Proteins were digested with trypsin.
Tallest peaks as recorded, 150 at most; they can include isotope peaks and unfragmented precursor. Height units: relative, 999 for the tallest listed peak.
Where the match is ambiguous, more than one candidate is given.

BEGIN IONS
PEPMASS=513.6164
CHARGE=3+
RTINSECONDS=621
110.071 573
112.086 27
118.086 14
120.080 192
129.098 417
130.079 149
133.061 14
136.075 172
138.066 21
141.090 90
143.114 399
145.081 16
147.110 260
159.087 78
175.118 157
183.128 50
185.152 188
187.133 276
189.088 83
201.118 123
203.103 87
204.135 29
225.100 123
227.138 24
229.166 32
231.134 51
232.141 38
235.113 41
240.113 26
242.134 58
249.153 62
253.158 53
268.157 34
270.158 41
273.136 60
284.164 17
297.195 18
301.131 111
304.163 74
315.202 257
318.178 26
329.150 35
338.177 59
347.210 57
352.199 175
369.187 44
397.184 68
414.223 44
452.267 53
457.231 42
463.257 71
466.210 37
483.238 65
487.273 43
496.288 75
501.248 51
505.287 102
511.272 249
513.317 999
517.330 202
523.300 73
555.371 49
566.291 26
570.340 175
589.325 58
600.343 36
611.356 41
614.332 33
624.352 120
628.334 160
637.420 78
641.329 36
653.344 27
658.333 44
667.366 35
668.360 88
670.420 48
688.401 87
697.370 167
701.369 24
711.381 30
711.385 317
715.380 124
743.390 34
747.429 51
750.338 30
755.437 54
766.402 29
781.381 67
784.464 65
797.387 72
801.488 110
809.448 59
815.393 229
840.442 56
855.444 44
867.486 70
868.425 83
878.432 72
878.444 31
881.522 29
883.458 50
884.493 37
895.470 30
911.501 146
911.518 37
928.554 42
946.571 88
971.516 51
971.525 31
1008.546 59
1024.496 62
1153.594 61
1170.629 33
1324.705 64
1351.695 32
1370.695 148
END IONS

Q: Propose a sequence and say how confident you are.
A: TIHYISLSTAHPAK
Assignment confidence: 99%
Next best: n/a

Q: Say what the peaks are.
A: 110.07 Imm-H, 136.08 Imm-Y, 147.11 y1, 297.20 y3-H2O, 304.16 y6-NH3++, 315.20 y3, 352.20 b3, 397.18 int STAH, 452.27 y4, 501.25 int HYIS, 523.30 y5, 624.35 y6, 628.33 b5, 697.37 b6-H2O, 711.38 y7, 715.38 b6, 911.50 y9, 1170.63 y11-NH3, 1324.71 y12

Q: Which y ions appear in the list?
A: y1, y3, y4, y5, y6, y7, y9 and y12.

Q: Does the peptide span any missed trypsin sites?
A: None.

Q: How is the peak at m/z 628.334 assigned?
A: For m/z 628.334, the assignment is b5: the first 5 residues (TIHYI), charge 1+.

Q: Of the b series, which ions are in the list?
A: b3, b5 and b6.